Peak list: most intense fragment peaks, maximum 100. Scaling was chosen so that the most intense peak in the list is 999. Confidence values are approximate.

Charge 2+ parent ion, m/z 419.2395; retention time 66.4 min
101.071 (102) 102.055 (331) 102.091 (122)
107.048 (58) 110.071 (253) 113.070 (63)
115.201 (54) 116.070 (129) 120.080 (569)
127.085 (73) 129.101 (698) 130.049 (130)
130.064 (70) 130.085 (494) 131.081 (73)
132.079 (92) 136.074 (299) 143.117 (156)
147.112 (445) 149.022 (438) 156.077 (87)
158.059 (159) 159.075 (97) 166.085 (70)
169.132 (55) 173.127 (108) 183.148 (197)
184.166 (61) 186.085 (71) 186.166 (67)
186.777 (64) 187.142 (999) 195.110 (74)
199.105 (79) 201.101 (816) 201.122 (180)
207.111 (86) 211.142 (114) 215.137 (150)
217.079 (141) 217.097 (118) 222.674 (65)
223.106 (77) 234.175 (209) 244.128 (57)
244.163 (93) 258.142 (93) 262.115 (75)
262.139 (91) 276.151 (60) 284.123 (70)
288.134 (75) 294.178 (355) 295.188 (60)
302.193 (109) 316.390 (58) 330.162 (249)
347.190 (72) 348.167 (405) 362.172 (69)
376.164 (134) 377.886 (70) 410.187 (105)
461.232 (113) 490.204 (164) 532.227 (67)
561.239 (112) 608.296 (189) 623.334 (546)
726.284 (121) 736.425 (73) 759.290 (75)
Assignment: TLSELFK
Estimated confidence: 0.85
Modified residues: none; Chemical formula: C39H64N8O12; Calculated mass: 836.4644 Da; Explained intensity: 39%; Cleavages seen: 3 of 6; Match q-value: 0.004; Source protein: Molecular chaperone HtpG (htpG, A0ABX6J558); Residues: 571-577; Residues the ladder does not order: T1-L2, S3-L5
What each peak is: 102.055 -> E immonium, 120.080 -> F immonium, 129.101 -> y1-H2O, 130.085 -> y1-NH3, 147.112 -> y1, 187.142 -> a2, 215.137 -> b2, 294.178 -> y2, 330.162 -> int LSE, 623.334 -> y5

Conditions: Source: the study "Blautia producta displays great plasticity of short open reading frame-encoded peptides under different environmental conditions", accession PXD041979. The specimen is from Blautia producta ATCC 27340 = DSM 2950. Cells were lysed by freeze-thaw in guanidine buffer. Large proteins were depleted by ACN precipitation with NaCl/TFA (acidic) or TEAB (basic). Samples were trypsin-digested for bottom-up C18 nanoLC-MS/MS (Q Exactive Plus, DDA HCD) or run intact by top-down C4 LC-FAIMS-MS/MS (Orbitrap Fusion Lumos). Experimental condition: strain: DSM 2950; genome: CP039126; material: cells; time: exponential phase; medium: YCFA; extract: low-molecular-weight fraction, basic depletion (ACN/TEAB). The proteins underwent trypsin digestion. Precursor fragmentation: HCD.